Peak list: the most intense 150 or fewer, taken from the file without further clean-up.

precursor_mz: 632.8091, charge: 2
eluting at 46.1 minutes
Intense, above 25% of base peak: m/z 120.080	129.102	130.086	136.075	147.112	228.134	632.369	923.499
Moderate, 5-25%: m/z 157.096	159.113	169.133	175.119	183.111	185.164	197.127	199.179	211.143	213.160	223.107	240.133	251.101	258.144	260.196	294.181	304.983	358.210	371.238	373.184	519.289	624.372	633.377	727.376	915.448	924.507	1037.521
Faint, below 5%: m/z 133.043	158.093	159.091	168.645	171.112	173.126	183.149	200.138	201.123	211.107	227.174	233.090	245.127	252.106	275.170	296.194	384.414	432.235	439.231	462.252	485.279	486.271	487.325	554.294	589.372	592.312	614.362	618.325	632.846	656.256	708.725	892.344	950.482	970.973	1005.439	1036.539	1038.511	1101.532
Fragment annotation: 147.112 is y1, 260.196 is y2, 487.325 is y4, 624.372 is y5, 915.448 is y7, 1101.532 is y9, 251.101 is b2, 892.344 is b7, 1005.439 is b8, 129.102 is y1-H2O, 130.086 is y1-NH3, 233.090 is b2-H2O, 223.107 is a2, 133.043 is C(cam) immonium, 136.075 is Y immonium, 252.106 is b2 isotope
Plausible peptides:
1) YSVC[Carbamidomethyl]MHNLIK, 99%
Modifications: carbamidomethylation on C4 | Molecular formula: C55H89N15O15S2 | Calculated mass: 1263.6104 Da | Cleavages seen: 8 of 9 | Species: Mus musculus

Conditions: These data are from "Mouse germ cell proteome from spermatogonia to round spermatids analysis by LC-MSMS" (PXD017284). Derived from Mus musculus. Recorded for this sample: material: male germ cells; fraction: fraction 5. For digestion, trypsin was used. Fragment spectra were generated by HCD and measured on Q Exactive HF.